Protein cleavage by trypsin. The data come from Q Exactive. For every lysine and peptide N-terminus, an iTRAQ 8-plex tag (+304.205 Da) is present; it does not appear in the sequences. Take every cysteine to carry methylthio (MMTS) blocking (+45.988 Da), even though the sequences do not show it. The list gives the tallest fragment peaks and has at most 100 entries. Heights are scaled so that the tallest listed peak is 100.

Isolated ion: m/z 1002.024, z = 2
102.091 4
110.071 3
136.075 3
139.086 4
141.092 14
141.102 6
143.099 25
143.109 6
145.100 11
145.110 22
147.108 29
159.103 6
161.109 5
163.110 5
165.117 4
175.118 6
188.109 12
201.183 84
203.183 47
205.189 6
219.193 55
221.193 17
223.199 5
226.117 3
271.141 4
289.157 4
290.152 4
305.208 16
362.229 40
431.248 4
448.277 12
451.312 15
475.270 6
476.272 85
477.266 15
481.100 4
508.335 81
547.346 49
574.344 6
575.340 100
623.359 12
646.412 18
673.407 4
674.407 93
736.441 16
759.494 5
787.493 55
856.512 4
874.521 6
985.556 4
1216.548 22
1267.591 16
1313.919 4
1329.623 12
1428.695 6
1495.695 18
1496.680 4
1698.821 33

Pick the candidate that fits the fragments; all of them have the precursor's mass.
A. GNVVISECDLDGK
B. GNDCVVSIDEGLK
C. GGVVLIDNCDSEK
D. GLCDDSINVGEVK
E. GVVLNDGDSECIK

A - GNVVISECDLDGK.

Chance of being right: 99%
Fragment ions: 305.208 whole tag | 362.229 b1+ | 448.277 a2+ | 451.312 y1+ | 476.272 b2+ | 481.100 int SECD | 508.335 y2+ | 547.346 a3+ | 575.340 b3+ | 623.359 y3+ | 646.412 a4+ | 674.407 b4+ | 736.441 y4+ | 759.494 a5+ | 787.493 b5+ | 856.512 b6-H2O+ | 874.521 b6+ | 985.556 b7-H2O+ | 1216.548 y8+ | 1267.591 b9+ | 1329.623 y9+ | 1428.695 y10+ | 1495.695 b11+